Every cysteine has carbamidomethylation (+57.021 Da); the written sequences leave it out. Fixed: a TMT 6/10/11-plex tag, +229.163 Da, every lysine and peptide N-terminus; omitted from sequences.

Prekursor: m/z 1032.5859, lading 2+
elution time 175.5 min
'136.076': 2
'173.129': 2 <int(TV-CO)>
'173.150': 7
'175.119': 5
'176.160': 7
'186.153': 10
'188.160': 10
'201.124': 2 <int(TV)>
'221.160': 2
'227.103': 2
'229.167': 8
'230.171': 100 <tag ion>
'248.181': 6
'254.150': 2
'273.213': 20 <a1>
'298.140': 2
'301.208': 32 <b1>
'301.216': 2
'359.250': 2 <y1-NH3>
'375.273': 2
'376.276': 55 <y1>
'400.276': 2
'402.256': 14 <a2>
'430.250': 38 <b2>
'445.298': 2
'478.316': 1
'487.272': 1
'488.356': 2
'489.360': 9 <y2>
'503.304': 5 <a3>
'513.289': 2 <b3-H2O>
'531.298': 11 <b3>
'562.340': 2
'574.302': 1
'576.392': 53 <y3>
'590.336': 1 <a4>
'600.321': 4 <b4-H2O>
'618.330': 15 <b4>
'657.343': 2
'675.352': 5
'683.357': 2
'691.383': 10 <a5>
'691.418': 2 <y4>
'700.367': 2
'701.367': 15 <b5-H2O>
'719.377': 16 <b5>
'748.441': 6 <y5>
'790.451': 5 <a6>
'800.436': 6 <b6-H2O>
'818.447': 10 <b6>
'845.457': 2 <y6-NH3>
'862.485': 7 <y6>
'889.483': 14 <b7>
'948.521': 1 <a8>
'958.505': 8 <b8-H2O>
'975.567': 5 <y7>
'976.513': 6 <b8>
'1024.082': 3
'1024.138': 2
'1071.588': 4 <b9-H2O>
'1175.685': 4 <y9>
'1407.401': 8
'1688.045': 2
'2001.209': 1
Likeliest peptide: AETSTVASLINGDSIK (near certain)
Mods: only the fixed ones
Monoisotopic mass: 2063.1516 Da
Mass error: +2.7 ppm
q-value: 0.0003
Protein's organism: Emiliania huxleyi
Order taken from the database: none

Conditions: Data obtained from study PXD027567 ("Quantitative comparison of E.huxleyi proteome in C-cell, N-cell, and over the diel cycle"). The sample derives from Emiliania huxleyi. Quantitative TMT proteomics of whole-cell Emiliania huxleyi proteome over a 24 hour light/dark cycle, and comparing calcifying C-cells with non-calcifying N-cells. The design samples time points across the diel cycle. The proteins were cleaved with trypsin. MS instrument: Q Exactive HF | fragmentation: HCD.